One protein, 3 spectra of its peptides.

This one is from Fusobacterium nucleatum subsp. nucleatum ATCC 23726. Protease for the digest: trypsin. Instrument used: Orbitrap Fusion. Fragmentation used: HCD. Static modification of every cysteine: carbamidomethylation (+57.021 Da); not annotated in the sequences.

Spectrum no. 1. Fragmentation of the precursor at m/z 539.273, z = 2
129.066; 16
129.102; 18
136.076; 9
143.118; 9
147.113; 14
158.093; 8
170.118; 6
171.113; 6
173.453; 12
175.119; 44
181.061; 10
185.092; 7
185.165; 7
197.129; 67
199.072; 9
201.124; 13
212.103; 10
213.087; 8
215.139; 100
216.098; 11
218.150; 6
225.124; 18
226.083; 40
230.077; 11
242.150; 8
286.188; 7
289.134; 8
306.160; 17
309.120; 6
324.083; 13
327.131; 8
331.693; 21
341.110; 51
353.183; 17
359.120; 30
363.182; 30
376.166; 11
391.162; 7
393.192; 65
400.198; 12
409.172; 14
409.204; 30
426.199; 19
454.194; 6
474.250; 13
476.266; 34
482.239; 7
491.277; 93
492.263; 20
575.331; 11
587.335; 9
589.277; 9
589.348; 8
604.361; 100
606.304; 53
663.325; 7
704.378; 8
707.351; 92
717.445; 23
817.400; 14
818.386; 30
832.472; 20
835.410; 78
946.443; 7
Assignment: EIQTNVSMR, probability 99%
Marked peaks:
mz,ion
158.093,y1-NH3
175.119,y1
215.139,a2
216.098,int(TN)
225.124,b2-H2O
242.150,int(IQ)
289.134,y2-NH3
306.160,y2
353.183,b3-H2O
376.166,y3-NH3
393.192,y3
409.204,y7-H2O^2
474.250,y4-H2O
492.263,y4
589.277,y5-NH3
606.304,y5
707.351,y6
817.400,y7-H2O
818.386,y7-NH3
835.410,y7

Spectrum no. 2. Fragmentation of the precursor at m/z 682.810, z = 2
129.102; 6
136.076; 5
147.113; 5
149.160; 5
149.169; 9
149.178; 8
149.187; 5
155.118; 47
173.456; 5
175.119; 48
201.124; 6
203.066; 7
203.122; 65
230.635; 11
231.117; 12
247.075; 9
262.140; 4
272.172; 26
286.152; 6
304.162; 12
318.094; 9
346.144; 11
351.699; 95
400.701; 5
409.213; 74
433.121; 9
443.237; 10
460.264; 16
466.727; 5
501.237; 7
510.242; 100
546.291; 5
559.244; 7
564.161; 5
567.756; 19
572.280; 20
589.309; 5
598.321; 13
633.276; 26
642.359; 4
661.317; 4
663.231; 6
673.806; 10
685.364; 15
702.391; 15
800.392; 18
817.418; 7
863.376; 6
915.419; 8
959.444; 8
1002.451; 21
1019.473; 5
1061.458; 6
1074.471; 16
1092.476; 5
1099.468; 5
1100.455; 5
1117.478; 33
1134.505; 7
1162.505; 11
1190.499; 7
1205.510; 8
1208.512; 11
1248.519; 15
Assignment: VMDSDDIERER, probability 99%
Marked peaks:
mz,ion
175.119,y1
203.066,int(DS)
203.122,a2
231.117,b2
247.075,int(MD)
286.152,y2-H2O
304.162,y2
318.094,int(DSD)
346.144,b3
351.699,y5^2
400.701,y6-NH3^2
409.213,y6^2
433.121,int(DSDD)
443.237,y3-NH3
460.264,y3
466.727,y7^2
501.237,y8-H2O^2
510.242,y8^2
559.244,y9-NH3^2
567.756,y9^2
572.280,y4-NH3
589.309,y4
633.276,y10^2
663.231,b6
673.806,prec-H2O^2
685.364,y5-NH3
702.391,y5
800.392,y6-NH3
817.418,y6
915.419,y7-NH3
1002.451,y8-NH3
1019.473,y8
1061.458,b9
1117.478,y9-NH3
1134.505,y9
1162.505,a10
1190.499,b10
1248.519,y10-NH3

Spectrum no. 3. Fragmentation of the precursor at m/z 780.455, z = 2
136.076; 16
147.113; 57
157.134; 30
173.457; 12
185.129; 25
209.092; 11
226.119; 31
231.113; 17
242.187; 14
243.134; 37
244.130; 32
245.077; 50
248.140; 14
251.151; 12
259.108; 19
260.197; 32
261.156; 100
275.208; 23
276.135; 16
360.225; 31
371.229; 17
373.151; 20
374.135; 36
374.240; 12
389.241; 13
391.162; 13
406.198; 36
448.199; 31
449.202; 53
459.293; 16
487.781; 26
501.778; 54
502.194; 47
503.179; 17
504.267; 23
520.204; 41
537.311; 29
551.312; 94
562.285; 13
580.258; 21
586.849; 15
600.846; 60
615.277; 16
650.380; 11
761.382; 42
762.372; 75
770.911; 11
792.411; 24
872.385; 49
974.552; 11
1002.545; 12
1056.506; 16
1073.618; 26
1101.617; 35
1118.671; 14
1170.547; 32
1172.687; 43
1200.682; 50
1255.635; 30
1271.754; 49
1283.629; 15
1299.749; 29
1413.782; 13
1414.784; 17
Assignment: ALEQGHRPIVVVNK, probability 99%
Marked peaks:
mz,ion
147.113,y1
157.134,a2
185.129,b2
244.130,y2-NH3
261.156,y2
360.225,y3
459.293,y4
501.778,b9^2
551.312,b10^2
600.846,b11^2
650.380,b12^2
792.411,b7
974.552,a9
1002.545,b9
1073.618,a10
1101.617,b10
1118.671,y10
1172.687,a11
1200.682,b11
1271.754,a12
1299.749,b12
Probable co-eluting peptide: ERNNASAEIANLKK [z=2] - y2 275.208, b8 872.385, b10 1056.506, b11 1170.547, b12 1283.629

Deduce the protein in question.
Large ribosomal subunit assembly factor BipA (typA, D5RAP1).

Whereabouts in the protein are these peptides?
VMDSDDIERER (42-52), ALEQGHRPIVVVNK (116-129), EIQTNVSMR (338-346).

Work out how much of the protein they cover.
The covered part amounts to 34 of 605 residues (6%).